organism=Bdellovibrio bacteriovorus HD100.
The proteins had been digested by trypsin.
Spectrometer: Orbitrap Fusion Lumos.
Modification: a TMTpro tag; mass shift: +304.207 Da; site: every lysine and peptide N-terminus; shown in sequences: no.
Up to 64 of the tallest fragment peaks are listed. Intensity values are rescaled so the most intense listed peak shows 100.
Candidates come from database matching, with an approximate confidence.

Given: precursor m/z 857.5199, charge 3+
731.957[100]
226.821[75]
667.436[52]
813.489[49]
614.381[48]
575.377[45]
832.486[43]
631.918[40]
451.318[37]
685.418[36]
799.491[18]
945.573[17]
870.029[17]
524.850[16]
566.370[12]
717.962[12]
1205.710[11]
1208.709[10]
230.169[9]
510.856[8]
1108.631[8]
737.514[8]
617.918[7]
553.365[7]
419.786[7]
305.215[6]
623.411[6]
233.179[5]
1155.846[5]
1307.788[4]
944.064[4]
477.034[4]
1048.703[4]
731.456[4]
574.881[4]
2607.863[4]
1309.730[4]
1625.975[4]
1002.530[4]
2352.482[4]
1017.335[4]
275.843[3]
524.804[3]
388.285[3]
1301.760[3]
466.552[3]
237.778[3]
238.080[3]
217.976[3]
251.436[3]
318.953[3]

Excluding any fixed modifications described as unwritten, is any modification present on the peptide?
Negative.

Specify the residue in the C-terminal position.
Lysine, symbol K.

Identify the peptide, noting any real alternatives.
{"KTPLTLAEYLFAYK": 0.99}

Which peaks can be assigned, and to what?
305.215 -> intact tag | 419.786 -> b2^2 | 451.318 -> y1 | 524.850 -> b4^2 | 566.370 -> b5-H2O^2 | 575.377 -> b5^2 | 614.381 -> y2 | 631.918 -> b6^2 | 667.436 -> b7^2 | 685.418 -> y3 | 731.957 -> b8^2 | 737.514 -> b1 | 813.489 -> b9^2 | 832.486 -> y4 | 870.029 -> b10^2 | 945.573 -> y5 | 1048.703 -> b4 | 1108.631 -> y6 | 1625.975 -> b9

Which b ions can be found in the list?
b1, b2, b4, b5, b6, b7, b8, b9 and b10.